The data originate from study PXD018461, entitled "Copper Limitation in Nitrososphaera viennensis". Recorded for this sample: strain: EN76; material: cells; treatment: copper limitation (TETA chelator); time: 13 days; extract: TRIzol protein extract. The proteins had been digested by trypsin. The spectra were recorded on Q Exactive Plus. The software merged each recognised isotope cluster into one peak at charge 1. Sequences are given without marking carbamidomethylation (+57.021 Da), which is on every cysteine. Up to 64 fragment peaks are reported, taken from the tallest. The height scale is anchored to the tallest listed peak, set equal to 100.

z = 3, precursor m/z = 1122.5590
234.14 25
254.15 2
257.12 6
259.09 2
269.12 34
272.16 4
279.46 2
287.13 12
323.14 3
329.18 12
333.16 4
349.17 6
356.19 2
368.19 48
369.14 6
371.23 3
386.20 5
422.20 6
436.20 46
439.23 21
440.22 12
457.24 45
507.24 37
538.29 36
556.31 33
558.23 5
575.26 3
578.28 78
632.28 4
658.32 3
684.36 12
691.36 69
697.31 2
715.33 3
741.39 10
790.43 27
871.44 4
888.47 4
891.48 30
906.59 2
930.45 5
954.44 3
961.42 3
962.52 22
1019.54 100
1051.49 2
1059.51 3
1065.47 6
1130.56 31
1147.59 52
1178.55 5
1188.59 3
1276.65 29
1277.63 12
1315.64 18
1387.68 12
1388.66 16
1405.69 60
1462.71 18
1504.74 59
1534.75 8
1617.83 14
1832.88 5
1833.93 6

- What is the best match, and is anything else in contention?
  NATVAVQGFGNAGQFASQLVEEQGATVIAASDSK (confidence 99%)

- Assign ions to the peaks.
  234.14: y2 | 254.15: internal ATV-H2O | 257.12: internal AGQ | 259.09: internal EE | 269.12: b3-H2O | 272.16: internal ATV | 287.13: b3 | 329.18: internal SQL | 333.16: internal QGF | 349.17: y3 | 368.19: b4-H2O | 371.23: internal TVAV | 386.20: b4 | 436.20: y4 | 439.23: b5-H2O | 440.22: b5-NH3 | 457.24: b5 | 507.24: y5 | 538.29: b6-H2O | 556.31: b6 | 578.28: y6 | 684.36: b7 | 691.36: y7 | 741.39: b8 | 790.43: y8 | 871.44: b9-NH3 | 888.47: b9 | 891.48: y9 | 962.52: y10 | 1019.54: y11 | 1059.51: b11 | 1130.56: b12 | 1147.59: y12 | 1276.65: y13 | 1315.64: b14 | 1387.68: y14-H2O | 1388.66: y14-NH3 | 1405.69: y14 | 1462.71: b15 | 1504.74: y15 | 1617.83: y16

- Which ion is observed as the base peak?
  Ion y11 is the peak at m/z 1019.54: the last 11 residues (GATVIAASDSK), charge 1+.